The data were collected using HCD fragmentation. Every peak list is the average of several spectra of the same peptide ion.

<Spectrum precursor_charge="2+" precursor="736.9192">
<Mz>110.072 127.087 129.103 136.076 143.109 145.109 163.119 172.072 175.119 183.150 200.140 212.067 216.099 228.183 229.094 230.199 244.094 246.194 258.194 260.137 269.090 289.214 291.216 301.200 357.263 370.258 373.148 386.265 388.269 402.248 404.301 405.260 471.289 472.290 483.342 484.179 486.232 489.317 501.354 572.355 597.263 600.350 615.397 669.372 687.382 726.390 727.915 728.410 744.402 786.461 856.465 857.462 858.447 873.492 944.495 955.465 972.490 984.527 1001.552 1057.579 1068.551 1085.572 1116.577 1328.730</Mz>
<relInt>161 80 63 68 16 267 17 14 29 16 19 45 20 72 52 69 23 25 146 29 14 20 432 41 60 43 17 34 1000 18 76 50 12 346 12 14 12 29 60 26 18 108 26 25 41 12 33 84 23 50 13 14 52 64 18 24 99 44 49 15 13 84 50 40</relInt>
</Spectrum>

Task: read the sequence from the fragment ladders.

Precursor record: m/z 736.9192 | charge 2+ | neutral mass 1471.824 Da.

Stepping through the y ions from the C-terminus, beginning from water plus a proton (19.018):
y1 291.216: +272.198 = K(+144.10)
y2 388.269: +97.053 = P
y3 501.354: +113.085 = L/I
y4 615.397: +114.043 = N
y6 786.461: +171.064 = a gap that may be G + N (this step gives no order)
y7 873.492: +87.031 = S
y8 1001.552: +128.060 = Q
y9 1116.577: +115.025 = D
Going from the last y ion to the whole peptide (MH+): 356.25 = a gap that may be L/I + V, after taking off the terminal +144.10 (this step gives no order)

Start at 1.007 (a proton) and follow the b series from the N-terminus:
b1 258.194: +257.187 = L/I with the terminal +144.10
b2 357.263: +99.069 = V
b3 472.290: +115.027 = D
b4 600.350: +128.060 = Q
b5 687.382: +87.032 = S
b6 744.402: +57.020 = G
b7 858.447: +114.045 = N
b8 972.490: +114.043 = N
b9 1085.572: +113.082 = L/I
Between the last b ion and the whole peptide (MH+ - H2O): 369.25 = a gap that may be K(+144.10) + P (this step gives no order)

We match the spectrum to (itraq4)-LVDQSGNNLPK(itraq4), calculated mass 1471.824 Da. Telling L from I takes more than these masses.

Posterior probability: 99%
Peaks accounted for: {"whole tag": 145.11, "internal GN": 172.07, "internal QS": 216.10, "internal NN": 229.09, "a1": 230.20, "internal DQ": 244.09, "b1": 258.19, "y1": 291.22, "b2": 357.26, "y2-H2O": 370.26, "internal SGNN": 373.15, "y2": 388.27, "b3": 472.29, "y3-H2O": 483.34, "y3": 501.35, "a4": 572.36, "b4": 600.35, "y4": 615.40, "b5-H2O": 669.37, "b5": 687.38, "b6-H2O": 726.39, "precursor-H2O 2+": 727.92, "precursor-NH3 2+": 728.41, "b6": 744.40, "y6": 786.46, "y7-NH3": 856.47, "y7-NH3 iso1": 857.46, "b7": 858.45, "y7": 873.49, "a8": 944.50, "b8-NH3": 955.47, "b8": 972.49, "y8-NH3": 984.53, "y8": 1001.55, "a9": 1057.58, "b9-NH3": 1068.55, "b9": 1085.57, "y9": 1116.58}